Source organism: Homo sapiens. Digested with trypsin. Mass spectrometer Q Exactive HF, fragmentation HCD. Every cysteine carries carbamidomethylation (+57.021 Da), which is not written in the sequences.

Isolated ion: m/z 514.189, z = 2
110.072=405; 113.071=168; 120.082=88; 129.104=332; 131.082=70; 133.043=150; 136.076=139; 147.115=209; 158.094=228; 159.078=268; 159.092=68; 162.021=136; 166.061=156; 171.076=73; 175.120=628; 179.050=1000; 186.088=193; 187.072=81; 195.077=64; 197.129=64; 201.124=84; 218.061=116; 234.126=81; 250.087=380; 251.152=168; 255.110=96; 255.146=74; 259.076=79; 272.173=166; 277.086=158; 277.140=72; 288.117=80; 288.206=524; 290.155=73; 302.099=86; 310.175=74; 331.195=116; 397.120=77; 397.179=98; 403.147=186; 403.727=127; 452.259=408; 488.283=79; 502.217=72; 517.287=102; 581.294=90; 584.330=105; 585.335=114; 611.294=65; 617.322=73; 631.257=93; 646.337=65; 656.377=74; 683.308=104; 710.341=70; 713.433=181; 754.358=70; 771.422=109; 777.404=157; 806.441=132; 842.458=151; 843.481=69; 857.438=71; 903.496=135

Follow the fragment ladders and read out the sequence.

With a charge of 2+, the precursor at m/z 514.189 amounts to 1026.363 Da as a neutral molecule.

For the y series, read from the C-terminus and start from water plus a proton (19.018):
y1 179.050: +160.032 = C(+57.02)
y2 250.087: +71.037 = A
y3 397.120: +147.033 = M(+15.99)
Final y -> MH+: 630.25 = a gap, not read here

With a proton (1.007) as the starting point, the b ladder from the N-terminus reads:
b2 159.078: +158.071 = tentatively A + S, or G + T, order unknown
b3 288.117: +129.039 = E
b4 403.147: +115.030 = D
b5 502.217: +99.070 = V
b6 631.257: +129.040 = E
What is left from the last b ion to MH+ less water: 378.10 = a gap, not read here

Partial sequence: {158.071}EDVEM[Oxidation]AC.

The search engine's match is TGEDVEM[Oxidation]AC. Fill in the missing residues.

Gap 158.071 -> TG (158.069)
Calculated mass 1026.363 Da; observed 1026.363 Da.

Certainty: 99%
Marked peaks: {"y1": 179.05, "y2": 250.09, "b2": 159.08, "b4": 403.15, "immonium C(cam)": 133.04, "b6": 631.26, "internal GED": 302.10, "b3": 288.12, "y3": 397.12, "b5": 502.22, "a2": 131.08}